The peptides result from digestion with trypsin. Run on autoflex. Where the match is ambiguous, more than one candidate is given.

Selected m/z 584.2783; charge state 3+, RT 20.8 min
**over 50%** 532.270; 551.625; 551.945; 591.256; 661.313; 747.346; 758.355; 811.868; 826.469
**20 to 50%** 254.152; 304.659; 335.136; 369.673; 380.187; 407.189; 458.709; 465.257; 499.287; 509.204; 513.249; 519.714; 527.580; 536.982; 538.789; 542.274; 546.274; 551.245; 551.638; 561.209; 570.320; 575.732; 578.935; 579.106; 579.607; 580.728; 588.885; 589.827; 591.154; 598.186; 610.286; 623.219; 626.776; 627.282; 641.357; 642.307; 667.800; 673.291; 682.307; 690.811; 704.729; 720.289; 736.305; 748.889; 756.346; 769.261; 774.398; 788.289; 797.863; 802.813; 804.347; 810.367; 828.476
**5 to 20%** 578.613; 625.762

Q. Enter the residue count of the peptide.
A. A total of 15 residues.

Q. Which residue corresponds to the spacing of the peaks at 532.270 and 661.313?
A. The separation is 129.043, consistent with glutamate (E) at residue mass 129.043.

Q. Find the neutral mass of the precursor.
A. Neutral mass = 3 × (m/z − 1.00728) = 1749.813 Da.

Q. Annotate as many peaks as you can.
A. 532.270 -> y4, 661.313 -> y5, 758.355 -> y6, 591.256 -> y10(2+), 626.776 -> y11(2+), 690.811 -> y12(2+), 747.346 -> y13(2+), 811.868 -> y14(2+), 499.287 -> b4, 570.320 -> b5, 641.357 -> b6, 826.469 -> b8, 610.286 -> b11(2+), 667.800 -> b12(2+), 542.274 -> y10-H3PO4(2+), 551.625 -> precursor-H3PO4(3+), 578.613 -> precursor-NH3(3+), 627.282 -> y11(2+) iso1

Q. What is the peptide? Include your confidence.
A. KELQAAGKS[Phospho]PEDLER
Estimated confidence: almost certain